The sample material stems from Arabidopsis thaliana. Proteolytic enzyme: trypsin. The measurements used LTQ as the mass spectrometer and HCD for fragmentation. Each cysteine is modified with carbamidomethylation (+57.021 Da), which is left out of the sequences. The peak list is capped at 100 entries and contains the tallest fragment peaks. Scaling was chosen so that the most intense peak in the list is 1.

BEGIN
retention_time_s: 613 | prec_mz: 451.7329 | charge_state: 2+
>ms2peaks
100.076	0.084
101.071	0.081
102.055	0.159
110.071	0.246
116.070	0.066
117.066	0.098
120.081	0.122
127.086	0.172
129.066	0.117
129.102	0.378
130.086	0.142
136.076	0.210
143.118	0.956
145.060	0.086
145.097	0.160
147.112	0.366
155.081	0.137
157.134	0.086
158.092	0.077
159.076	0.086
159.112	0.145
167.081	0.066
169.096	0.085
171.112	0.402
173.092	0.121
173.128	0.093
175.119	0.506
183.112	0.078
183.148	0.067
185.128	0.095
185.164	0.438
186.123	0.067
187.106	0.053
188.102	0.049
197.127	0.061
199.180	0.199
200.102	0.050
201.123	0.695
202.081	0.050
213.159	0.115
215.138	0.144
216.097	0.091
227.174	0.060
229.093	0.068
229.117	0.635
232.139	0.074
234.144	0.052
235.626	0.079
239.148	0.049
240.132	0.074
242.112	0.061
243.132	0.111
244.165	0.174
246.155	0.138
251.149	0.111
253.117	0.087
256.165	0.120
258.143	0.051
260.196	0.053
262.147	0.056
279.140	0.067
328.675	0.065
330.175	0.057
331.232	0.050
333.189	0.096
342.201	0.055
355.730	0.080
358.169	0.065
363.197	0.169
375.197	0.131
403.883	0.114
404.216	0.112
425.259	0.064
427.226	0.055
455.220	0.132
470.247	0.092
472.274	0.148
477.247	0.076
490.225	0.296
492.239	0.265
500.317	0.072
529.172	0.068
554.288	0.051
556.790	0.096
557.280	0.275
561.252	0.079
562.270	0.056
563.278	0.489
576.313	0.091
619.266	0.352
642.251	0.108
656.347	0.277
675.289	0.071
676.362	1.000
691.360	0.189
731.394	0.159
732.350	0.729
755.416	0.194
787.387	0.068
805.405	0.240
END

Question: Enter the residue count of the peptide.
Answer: The peptide is 8 residues long.

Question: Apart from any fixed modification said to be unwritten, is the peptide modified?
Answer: No modification to report.

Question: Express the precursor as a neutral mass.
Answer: Multiplying (m/z − 1.00728) by 2 gives a neutral mass of 901.451 Da.

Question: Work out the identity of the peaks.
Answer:
102.055: imm. E
143.118: a(2)
158.092: y(1)-NH3
171.112: b(2)
175.119: y(1)
246.155: y(2)
342.201: internal-VLE
358.169: y(3)-NH3
375.197: y(3)
490.225: y(4)
619.266: y(5)
732.350: y(6)

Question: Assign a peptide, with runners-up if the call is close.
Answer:
  AVLEDEAR | 99%
Likely interfering peptide: SGPGSNVVVSHASR/3 at m/z 451.90, with b(2) 145.060, b(3) 242.112, y(3) 333.189, y(4) 470.247, y(5) 557.280, y(6) 656.347, y(7) 755.416